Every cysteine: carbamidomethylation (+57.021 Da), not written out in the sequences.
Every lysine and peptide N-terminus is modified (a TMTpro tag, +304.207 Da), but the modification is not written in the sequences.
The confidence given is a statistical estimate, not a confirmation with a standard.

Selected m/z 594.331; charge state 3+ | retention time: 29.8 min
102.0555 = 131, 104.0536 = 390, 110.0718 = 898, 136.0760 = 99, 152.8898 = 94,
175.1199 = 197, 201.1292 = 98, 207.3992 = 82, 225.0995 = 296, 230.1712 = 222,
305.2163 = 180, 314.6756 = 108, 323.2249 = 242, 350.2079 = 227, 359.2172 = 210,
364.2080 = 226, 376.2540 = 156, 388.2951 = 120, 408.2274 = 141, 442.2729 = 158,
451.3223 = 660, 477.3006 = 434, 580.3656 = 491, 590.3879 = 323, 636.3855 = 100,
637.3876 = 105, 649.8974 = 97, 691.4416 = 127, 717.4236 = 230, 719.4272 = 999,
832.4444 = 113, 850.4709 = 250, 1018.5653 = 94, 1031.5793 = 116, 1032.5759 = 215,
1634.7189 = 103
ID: TASSNEIGHEK - 90%
PTMs: only the fixed ones
Matched intensity: 40%
Bonds covered: 4 of 10
Protein's organism: Mus musculus
Order not shown by the fragments: T1-A2, S3-G8
Peaks accounted for:
102.0555 = 131 (imm(E)), 104.0536 = 390 (?), 110.0718 = 898 (imm(H)), 136.0760 = 99 (?), 152.8898 = 94 (?),
175.1199 = 197 (?), 201.1292 = 98 (?), 207.3992 = 82 (?), 225.0995 = 296 (?), 230.1712 = 222 (?),
305.2163 = 180 (intact tag), 314.6756 = 108 (?), 323.2249 = 242 (?), 350.2079 = 227 (y3-H2O 2+), 359.2172 = 210 (y3 2+),
364.2080 = 226 (?), 376.2540 = 156 (?), 388.2951 = 120 (?), 408.2274 = 141 (?), 442.2729 = 158 (?),
451.3223 = 660 (y1), 477.3006 = 434 (b2), 580.3656 = 491 (y2), 590.3879 = 323 (?), 636.3855 = 100 (?),
637.3876 = 105 (?), 649.8974 = 97 (?), 691.4416 = 127 (?), 717.4236 = 230 (y3), 719.4272 = 999 (?),
832.4444 = 113 (?), 850.4709 = 250 (?), 1018.5653 = 94 (?), 1031.5793 = 116 (?), 1032.5759 = 215 (?),
1634.7189 = 103 (?)

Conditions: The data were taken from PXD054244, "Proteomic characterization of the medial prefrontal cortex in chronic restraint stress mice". The origin of the sample is Mus musculus. Digest: trypsin. The peptides were measured on Orbitrap Fusion Lumos.